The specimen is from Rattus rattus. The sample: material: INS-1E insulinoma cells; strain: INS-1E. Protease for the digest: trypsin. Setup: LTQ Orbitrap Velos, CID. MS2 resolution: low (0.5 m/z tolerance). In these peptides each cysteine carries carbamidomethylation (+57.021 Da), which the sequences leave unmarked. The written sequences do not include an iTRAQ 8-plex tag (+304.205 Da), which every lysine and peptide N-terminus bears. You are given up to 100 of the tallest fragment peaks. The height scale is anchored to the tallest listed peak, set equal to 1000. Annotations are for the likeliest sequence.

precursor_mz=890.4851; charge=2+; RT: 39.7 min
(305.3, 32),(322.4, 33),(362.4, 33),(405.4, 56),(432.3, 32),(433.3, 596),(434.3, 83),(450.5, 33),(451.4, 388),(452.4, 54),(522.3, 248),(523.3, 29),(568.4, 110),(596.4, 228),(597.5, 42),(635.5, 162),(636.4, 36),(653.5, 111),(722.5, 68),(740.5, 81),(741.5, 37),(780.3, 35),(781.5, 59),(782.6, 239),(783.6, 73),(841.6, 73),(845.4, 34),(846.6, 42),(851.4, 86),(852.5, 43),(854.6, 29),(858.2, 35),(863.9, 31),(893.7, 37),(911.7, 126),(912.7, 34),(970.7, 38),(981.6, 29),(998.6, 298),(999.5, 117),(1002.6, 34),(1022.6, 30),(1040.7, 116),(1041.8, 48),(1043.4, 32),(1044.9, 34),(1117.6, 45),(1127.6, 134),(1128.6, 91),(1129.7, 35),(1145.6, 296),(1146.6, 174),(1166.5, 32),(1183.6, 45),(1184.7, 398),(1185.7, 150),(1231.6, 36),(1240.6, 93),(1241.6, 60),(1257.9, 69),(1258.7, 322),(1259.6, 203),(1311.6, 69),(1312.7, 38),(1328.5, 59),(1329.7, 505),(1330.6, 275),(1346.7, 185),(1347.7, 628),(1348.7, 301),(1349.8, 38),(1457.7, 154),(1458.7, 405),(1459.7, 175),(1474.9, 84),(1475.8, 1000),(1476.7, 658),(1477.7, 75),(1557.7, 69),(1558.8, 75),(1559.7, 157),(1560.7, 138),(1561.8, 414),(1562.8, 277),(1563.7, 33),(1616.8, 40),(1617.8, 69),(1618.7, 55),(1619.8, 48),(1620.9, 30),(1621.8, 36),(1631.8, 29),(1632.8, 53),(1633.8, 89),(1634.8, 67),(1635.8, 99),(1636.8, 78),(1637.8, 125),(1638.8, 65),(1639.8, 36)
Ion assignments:
| m/z | ion |
|---|---|
| 451.4 | y1+ +K |
| 522.3 | y2+ +A |
| 635.5 | y3+ +L |
| 782.6 | y4+ +F |
| 911.7 | y5+ +E |
| 1040.7 | y6+ +E |
| 1127.6 | y7+ +S |
| 1184.7 | y8+ +G |
| 1347.7 | y9+ +Y |
| 433.3 | b1+ +Q |
| 596.4 | b2+ +Y |
| 653.5 | b3+ +G |
| 740.5 | b4+ +S |
| 998.6 | b6+ +EE |
| 1145.6 | b7+ +F |
| 1258.7 | b8+ +L |
| 1329.7 | b9+ +A |
| 1022.6 | y6-H2O+ |
| 722.5 | b4-H2O+ |
| 851.4 | b5-H2O+ |
| 1240.6 | b8-H2O+ |
| 1311.6 | b9-H2O+ |
| 405.4 | a1+ |
| 568.4 | a2+ |
| 1117.6 | a7+ |
| 452.4 | y1+ M+1 |
| 523.3 | y2+ M+1 |
| 597.5 | b2+ M+1 |
| 741.5 | b4+ M+1 |
| 783.6 | y4+ M+1 |
| 912.7 | y5+ M+1 |
| 999.5 | b6+ M+1 |
| 1041.8 | y6+ M+1 |
| 1128.6 | y7+ M+1 |
| 1146.6 | b7+ M+1 |
| 1185.7 | y8+ M+1 |
| 1259.6 | b8+ M+1 |
| 1330.6 | b9+ M+1 |
| 1348.7 | y9+ M+1 |
Putative IDs:
1. QYGSEEFLAK (prob. 99%)
Modifications: only the fixed ones
Cleavages seen: 9 of 9
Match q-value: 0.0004
From protein: T-complex protein 1 subunit theta (Cct8, D4ACB8)
Location: 172-181
Order taken from the database: none